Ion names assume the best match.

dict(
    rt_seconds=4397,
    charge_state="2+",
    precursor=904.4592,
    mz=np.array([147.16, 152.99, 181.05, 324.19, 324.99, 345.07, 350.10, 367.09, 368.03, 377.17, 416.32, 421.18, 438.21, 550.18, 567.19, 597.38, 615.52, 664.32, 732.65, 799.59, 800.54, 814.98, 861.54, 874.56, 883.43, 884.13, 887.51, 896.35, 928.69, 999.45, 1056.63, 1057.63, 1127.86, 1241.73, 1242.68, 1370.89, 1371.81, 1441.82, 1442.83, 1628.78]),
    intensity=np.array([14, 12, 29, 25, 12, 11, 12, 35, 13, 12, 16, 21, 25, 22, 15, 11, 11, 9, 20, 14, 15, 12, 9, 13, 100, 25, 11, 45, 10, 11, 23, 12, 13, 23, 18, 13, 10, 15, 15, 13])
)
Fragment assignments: y1 = 147.16, a1 = 152.99, b1 = 181.05, b2 = 367.09, y4 = 416.32, b3-NH3 = 421.18, b3 = 438.21, b4 = 567.19, y6-H2O = 597.38, y6 = 615.52, b6-NH3 = 664.32, b15^2+ = 732.65, y8 = 799.59, precursor-NH3^2+ = 896.35, y9 = 928.69, y11 = 1056.63, y11 iso1 = 1057.63, y12 = 1127.86, y14 = 1241.73, y14 iso1 = 1242.68, y15 = 1370.89, y15 iso1 = 1371.81, y16 = 1441.82, y16 iso1 = 1442.83
Proposed peptides:
1) (+43.01)-HWAEGGAGAEALAQAVVK - 0.90
Molecular formula: C79H122N24O25
Calculated mass: 1806.9013 Da
Precursor mass error: +1.4 ppm
Intensity explained: 58%
Backbone bonds with an ion: 12 of 17
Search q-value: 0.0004
Protein match: Formate--tetrahydrofolate ligase (fhs, A9VZT0)
Location: 409-426
Organism: Methylorubrum extorquens
Observed mass: 1806.904 Da

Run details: Material from Methylorubrum extorquens PA1 was analysed. Recorded for this sample: strain: PA1; material: bacterial cells. The digestion used trypsin. Instrument and fragmentation method: Orbitrap Fusion, HCD. Fragment masses are of low resolution, good to about 0.5 m/z.